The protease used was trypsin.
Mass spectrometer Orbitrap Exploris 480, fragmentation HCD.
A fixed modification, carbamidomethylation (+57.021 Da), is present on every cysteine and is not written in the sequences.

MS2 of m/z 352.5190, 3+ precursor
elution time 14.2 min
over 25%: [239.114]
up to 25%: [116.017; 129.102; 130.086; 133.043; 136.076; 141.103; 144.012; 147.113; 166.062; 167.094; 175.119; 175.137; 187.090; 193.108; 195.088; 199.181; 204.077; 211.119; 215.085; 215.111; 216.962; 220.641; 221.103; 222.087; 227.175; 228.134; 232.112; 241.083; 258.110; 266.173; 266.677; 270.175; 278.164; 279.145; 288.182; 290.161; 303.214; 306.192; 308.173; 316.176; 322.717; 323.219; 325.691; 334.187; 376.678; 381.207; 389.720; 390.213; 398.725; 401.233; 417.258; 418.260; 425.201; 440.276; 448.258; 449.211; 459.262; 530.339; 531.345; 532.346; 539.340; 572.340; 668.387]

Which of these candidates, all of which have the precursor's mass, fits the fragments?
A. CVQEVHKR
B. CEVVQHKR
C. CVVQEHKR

Candidate A: CVQEVHKR.

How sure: almost certain
What each peak is:
a1: 133.043
y1: 175.119
y3^2+: 220.641
a2: 232.112
y4^2+: 270.175
y2: 303.214
y5-H2O^2+: 325.691
y6-H2O^2+: 389.720
y6-NH3^2+: 390.213
y6^2+: 398.725
y3: 440.276
y7^2+: 448.258
y4: 539.340
y5: 668.387